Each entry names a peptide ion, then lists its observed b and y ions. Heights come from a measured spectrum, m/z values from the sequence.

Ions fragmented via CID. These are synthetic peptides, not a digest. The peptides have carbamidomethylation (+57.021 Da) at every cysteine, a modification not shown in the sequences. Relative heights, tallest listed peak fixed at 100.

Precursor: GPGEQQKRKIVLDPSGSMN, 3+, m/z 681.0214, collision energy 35
264.101  2 (y2)
505.281  1 (b9^2)
561.823  3 (b10^2)
592.240  29 (y6)
597.263  1 (b6)
667.899  5 (b12^2)
707.266  3 (y7)
725.358  76 (b7)
773.939  4 (b14^2)
786.930  1 (y14^2)
817.455  19 (b15^2)
820.351  2 (y8)
845.965  22 (b16^2)
850.959  2 (y15^2)
881.459  15 (b8)
889.481  80 (b17^2)
943.991  3 (y17^2)
955.002  100 (b18^2)

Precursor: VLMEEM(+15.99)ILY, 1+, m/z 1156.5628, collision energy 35
602.285  2 (b5)
749.321  19 (b6)
862.405  79 (b7)
975.489  100 (b8)

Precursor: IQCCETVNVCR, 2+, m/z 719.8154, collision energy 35
242.150  17 (b2)
335.150  36 (y2)
374.692  1 (y6^2)
402.181  13 (b3)
434.218  19 (y3)
548.261  90 (y4)
562.211  4 (b4)
599.244  46 (y9^2)
647.329  25 (y5)
663.273  14 (y10^2)
691.254  10 (b5)
748.377  32 (y6)
792.302  6 (b6)
877.420  21 (y7)
891.370  26 (b7)
1005.413  6 (b8)
1037.450  35 (y8)
1104.481  20 (b9)
1197.481  100 (y9)
1264.512  5 (b10)

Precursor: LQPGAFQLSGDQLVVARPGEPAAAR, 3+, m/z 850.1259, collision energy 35
717.912  5 (y14^2)
768.400  5 (y8)
803.937  5 (y16^2)
903.995  8 (y18^2)
942.504  5 (b9)
968.024  5 (y19^2)
1041.558  10 (y20^2)
1077.077  3 (y21^2)
1081.074  3 (b21^2)
1154.114  100 (y23^2)

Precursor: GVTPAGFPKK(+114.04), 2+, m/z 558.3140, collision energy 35
258.145  11 (b3)
261.156  2 (y1)
389.251  2 (y2)
426.235  3 (b5)
429.745  100 (y7^2)
480.269  52 (y8^2)
483.256  2 (b6)
486.303  14 (y3)
529.803  4 (y9^2)
630.325  6 (b7)
633.372  4 (y4)
690.393  11 (y5)
761.430  4 (y6)
855.472  1 (b9)
858.483  31 (y7)
959.531  1 (y8)

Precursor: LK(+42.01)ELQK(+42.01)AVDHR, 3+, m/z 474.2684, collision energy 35
156.593  3 (y2^2)
175.119  3 (y1)
214.106  2 (y3^2)
263.665  4 (b4^2)
284.197  24 (b2)
299.159  3 (y5^2)
312.178  29 (y2)
327.695  1 (b5^2)
384.212  11 (y6^2)
413.239  70 (b3)
427.205  21 (y3)
448.266  14 (b7^2)
497.800  2 (b8^2)
504.783  20 (y8^2)
526.324  37 (b4)
569.304  100 (y9^2)
597.310  32 (y5)
623.843  2 (b10^2)
654.382  66 (b5)
767.416  8 (y6)
824.488  4 (b6)
895.474  6 (y7)
1109.620  2 (b9)

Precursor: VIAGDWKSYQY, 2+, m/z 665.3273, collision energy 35
213.160  22 (b2)
284.197  10 (b3)
310.140  15 (y2)
341.218  3 (b4)
456.245  17 (b5)
473.203  4 (y3)
510.761  3 (b9^2)
559.251  19 (y9^2)
560.235  13 (y4)
574.790  100 (b10^2)
615.793  6 (y10^2)
642.325  24 (b6)
688.330  15 (y5)
770.420  9 (b7)
857.452  9 (b8)
874.409  22 (y6)
989.436  9 (y7)
1020.515  39 (b9)
1046.458  27 (y8)
1117.495  91 (y9)
1148.573  22 (b10)

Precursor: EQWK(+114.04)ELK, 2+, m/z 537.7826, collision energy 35
258.108  29 (b2)
260.197  85 (y2)
389.239  74 (y3)
408.188  5 (b5^2)
409.232  62 (y5^2)
444.188  9 (b3)
464.730  13 (b6^2)
473.261  25 (y6^2)
631.377  70 (y4)
686.326  5 (b4)
815.368  19 (b5)
817.457  100 (y5)
928.452  22 (b6)
945.515  2 (y6)

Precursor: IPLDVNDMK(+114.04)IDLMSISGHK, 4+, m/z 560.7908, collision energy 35
211.144  2 (b2)
214.616  1 (y4^2)
271.158  1 (y5^2)
284.172  1 (y2)
314.674  2 (y6^2)
324.228  1 (b3)
341.193  3 (y3)
380.195  2 (y7^2)
428.225  9 (y4)
436.737  3 (y8^2)
439.255  3 (b4)
448.243  5 (y11^3)
491.923  13 (y12^3)
494.250  4 (y9^2)
530.266  4 (y13^3)
538.324  4 (b5)
541.309  33 (y5)
550.792  9 (y10^2)
601.303  10 (y15^3)
628.341  15 (y6)
639.645  6 (y16^3)
652.366  3 (b6)
671.861  20 (y11^2)
677.340  32 (y17^3)
684.845  4 (b11^2)
698.683  4 (b18^3)
709.691  100 (y18^3)
737.381  3 (y12^2)
741.387  14 (b12^2)
759.382  3 (y7)
767.393  7 (b7)
794.895  2 (y13^2)
806.907  2 (b13^2)
850.423  2 (b14^2)
851.916  2 (y14^2)
898.434  2 (b8)
901.450  3 (y15^2)
958.964  4 (y16^2)
987.493  2 (y9)

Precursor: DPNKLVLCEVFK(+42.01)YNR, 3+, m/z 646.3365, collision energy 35
213.087  4 (b2)
228.116  7 (b4^2)
284.658  2 (b5^2)
289.162  20 (y2)
311.669  8 (y4^2)
327.130  2 (b3)
334.192  2 (b6^2)
385.203  36 (y5^2)
390.734  9 (b7^2)
434.737  15 (y6^2)
452.225  64 (y3)
455.225  14 (b4)
470.750  11 (b8^2)
499.259  8 (y7^2)
535.271  33 (b9^2)
568.309  9 (b5)
579.274  30 (y8^2)
584.805  93 (b10^2)
622.331  49 (y4)
635.816  25 (y9^2)
658.339  14 (b11^2)
667.377  24 (b6)
685.350  6 (y10^2)
741.892  6 (y11^2)
743.392  71 (b12^2)
769.399  100 (y5)
780.461  23 (b7)
805.940  6 (y12^2)
824.924  34 (b13^2)
862.961  8 (y13^2)
868.468  18 (y6)
881.945  23 (b14^2)
911.488  2 (y14^2)
940.492  8 (b8)
997.510  7 (y7)
1069.535  14 (b9)
1157.541  1 (y8)
1168.603  16 (b10)
1315.672  3 (b11)

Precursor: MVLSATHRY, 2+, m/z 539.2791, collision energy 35
231.116  33 (b2)
288.648  1 (y4^2)
324.167  4 (y5^2)
338.182  13 (y2)
344.200  12 (b3)
367.683  11 (y6^2)
370.692  9 (b7^2)
424.225  100 (y7^2)
431.232  5 (b4)
448.742  33 (b8^2)
473.759  19 (y8^2)
475.241  20 (y3)
502.269  3 (b5)
576.289  38 (y4)
603.317  2 (b6)
647.326  31 (y5)
734.358  73 (y6)
740.376  4 (b7)
847.442  66 (y7)
946.510  4 (y8)